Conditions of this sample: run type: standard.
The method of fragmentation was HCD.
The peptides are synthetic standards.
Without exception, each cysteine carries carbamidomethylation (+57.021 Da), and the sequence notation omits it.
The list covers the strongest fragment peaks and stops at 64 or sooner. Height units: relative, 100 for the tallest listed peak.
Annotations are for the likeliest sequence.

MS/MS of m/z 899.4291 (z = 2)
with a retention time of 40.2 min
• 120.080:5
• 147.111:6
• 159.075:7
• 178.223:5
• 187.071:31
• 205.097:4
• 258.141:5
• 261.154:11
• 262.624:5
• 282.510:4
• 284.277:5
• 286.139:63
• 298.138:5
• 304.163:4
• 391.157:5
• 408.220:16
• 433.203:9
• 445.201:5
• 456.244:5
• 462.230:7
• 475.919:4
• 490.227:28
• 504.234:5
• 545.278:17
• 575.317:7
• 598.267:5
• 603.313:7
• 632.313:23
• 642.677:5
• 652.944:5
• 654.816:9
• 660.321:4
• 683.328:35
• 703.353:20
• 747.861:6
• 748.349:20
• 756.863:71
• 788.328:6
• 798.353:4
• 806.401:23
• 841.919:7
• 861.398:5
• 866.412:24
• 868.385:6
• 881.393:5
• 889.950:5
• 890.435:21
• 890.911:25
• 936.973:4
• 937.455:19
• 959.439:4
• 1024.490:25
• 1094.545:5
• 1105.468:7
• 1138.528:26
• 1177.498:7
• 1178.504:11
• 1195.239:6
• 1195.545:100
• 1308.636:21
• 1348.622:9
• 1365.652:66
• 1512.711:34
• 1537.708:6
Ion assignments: y1 = 147.111, y2 = 261.154, y3 = 408.220, y4 = 545.278, y5 = 632.313, y6 = 703.353, y7 = 866.412, y8 = 937.455, y9 = 1024.490, y10 = 1138.528, y11 = 1195.545, y11²⁺ = 598.267, y12 = 1308.636, y12²⁺ = 654.816, y13 = 1365.652, y13²⁺ = 683.328, y14 = 1512.711, y14²⁺ = 756.863, y15²⁺ = 806.401, y16²⁺ = 841.919, b2 = 187.071, b3 = 286.139, b4 = 433.203, b5 = 490.227, b6 = 603.313, b9 = 861.398, b15 = 1537.708, y9-NH3²⁺ = 504.234, y11-NH3 = 1178.504, y13-NH3 = 1348.622, y14-H2O²⁺ = 747.861, y14-NH3²⁺ = 748.349, a2 = 159.075, a3 = 258.141, a5 = 462.230, a6 = 575.317, precursor-H2O²⁺ = 890.435, precursor-NH3²⁺ = 890.911, internal FG = 205.097, internal VFG = 304.163, immonium F = 120.080
Call: DAVFGLGNSAYASHFNK, 99%
Modified residues: none; Elemental formula: C81H116N22O25; Calculated monoisotopic mass: 1796.8482 Da; Precursor error: -2.5 ppm; Intensity explained: 88%; Bond coverage: 16 of 16; Measured neutral mass: 1796.844 Da